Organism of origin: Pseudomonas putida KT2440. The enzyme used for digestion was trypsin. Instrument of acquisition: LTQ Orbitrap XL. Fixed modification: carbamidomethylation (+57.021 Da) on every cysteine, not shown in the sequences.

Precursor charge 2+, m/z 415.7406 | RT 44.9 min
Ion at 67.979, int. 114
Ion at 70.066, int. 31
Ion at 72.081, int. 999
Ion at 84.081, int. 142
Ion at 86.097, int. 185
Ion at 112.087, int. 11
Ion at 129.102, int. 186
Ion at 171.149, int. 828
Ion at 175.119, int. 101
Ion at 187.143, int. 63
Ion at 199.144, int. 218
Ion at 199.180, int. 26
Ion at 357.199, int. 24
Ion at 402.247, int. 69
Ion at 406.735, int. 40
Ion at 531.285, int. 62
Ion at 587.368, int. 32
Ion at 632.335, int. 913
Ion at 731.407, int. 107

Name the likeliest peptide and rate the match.
1) VVTENIR | 99%

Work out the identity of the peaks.
72.081 = V immonium | 86.097 = L/I immonium | 112.087 = R-NH3 immonium | 171.149 = a2 | 175.119 = y1 | 199.144 = b2 | 357.199 = y6-H2O++ | 402.247 = y3 | 406.735 = parent-H2O++ | 531.285 = y4 | 632.335 = y5 | 731.407 = y6

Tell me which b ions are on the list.
b2.

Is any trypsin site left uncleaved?
No, none.